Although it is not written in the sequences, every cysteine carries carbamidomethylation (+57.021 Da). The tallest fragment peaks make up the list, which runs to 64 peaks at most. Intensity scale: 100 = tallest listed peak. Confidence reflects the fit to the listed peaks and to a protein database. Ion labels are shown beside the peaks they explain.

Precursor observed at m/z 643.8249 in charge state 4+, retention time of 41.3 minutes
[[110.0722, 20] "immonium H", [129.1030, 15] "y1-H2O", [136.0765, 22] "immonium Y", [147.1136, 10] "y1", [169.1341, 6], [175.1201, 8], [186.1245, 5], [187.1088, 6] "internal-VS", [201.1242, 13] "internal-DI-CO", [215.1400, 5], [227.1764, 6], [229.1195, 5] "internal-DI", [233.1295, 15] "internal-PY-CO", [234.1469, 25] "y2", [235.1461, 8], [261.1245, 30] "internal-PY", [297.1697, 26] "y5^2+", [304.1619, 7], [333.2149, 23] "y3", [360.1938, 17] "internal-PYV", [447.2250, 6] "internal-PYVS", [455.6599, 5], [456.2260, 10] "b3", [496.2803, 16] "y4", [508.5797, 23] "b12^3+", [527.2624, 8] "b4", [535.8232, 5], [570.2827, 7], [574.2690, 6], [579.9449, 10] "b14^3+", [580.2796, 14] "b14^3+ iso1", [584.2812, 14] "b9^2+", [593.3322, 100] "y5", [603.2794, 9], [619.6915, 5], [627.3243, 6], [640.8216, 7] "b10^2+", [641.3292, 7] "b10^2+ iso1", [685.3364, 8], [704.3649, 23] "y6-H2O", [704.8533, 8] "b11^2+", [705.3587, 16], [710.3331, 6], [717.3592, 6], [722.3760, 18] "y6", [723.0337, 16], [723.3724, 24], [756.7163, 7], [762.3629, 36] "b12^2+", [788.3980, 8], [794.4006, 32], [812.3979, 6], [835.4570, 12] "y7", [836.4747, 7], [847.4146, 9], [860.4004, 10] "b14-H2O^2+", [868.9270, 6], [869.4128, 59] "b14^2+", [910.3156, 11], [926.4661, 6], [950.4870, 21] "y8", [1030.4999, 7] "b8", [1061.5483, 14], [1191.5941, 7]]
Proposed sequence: [Acetyl]-LYHAHTHQHLQDVDIEPYVSK
Confidence: 99%
Alternatives: none in contention
Molecular formula: C116H170N32O35 | Calculated monoisotopic mass: 2571.2506 Da | Error: +7.7 ppm | Protein: C-Jun-amino-terminal kinase-interacting protein 3 (MAPK8IP3, Q9UPT6) | Position in protein: 1113-1133 | Protein's organism: Homo sapiens

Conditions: The sample was prepared from Homo sapiens. The proteins had been digested by trypsin. Dissociation method: HCD.